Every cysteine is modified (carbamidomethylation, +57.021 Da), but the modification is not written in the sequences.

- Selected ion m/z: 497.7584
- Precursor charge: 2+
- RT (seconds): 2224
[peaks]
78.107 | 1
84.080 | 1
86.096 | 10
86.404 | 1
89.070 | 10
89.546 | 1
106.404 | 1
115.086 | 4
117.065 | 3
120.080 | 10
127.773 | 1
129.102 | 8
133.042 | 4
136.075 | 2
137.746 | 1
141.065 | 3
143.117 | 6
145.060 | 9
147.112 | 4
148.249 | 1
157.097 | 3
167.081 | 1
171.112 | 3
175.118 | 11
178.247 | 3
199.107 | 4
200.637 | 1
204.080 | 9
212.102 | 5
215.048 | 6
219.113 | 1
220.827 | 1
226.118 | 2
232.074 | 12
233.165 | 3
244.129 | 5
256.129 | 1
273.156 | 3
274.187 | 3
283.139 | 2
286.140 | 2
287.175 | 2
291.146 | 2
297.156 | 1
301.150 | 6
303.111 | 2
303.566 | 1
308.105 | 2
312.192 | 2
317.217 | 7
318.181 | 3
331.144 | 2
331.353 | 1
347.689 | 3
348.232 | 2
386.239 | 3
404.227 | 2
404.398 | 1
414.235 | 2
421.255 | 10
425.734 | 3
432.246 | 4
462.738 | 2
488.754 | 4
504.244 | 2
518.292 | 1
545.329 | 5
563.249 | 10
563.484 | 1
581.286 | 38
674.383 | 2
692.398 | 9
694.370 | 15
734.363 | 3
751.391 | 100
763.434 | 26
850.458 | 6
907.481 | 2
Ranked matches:
  SGVGLCFVR, almost certain
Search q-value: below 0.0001
Observed mass: 993.502 Da
Residues the ladder does not order: none
Ion assignments:
86.096  imm(L/I)
117.065  a(2)
120.080  imm(F)
129.102  int GV-CO
133.042  imm(C(cam))
143.117  int GL-CO
145.060  b(2)
157.097  int GV
171.112  int GL
175.118  y(1)
226.118  b(3)-H2O
244.129  b(3)
273.156  a(4)
274.187  y(2)
283.139  b(4)-H2O
291.146  y(4)^2+
301.150  b(4)
308.105  int CF
331.144  int GLC
347.689  y(5)^2+
386.239  a(5)
404.227  y(3)-NH3
414.235  b(5)
421.255  y(3)
425.734  y(7)^2+
488.754  prec-H2O^2+
581.286  y(4)
694.370  y(5)
734.363  y(6)-NH3
751.391  y(6)
850.458  y(7)
907.481  y(8)

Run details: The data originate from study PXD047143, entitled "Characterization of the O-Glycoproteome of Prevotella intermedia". Derived from Prevotella intermedia ATCC 25611 = DSM 20706. For digestion, trypsin was used. Recorded on Orbitrap Fusion Lumos.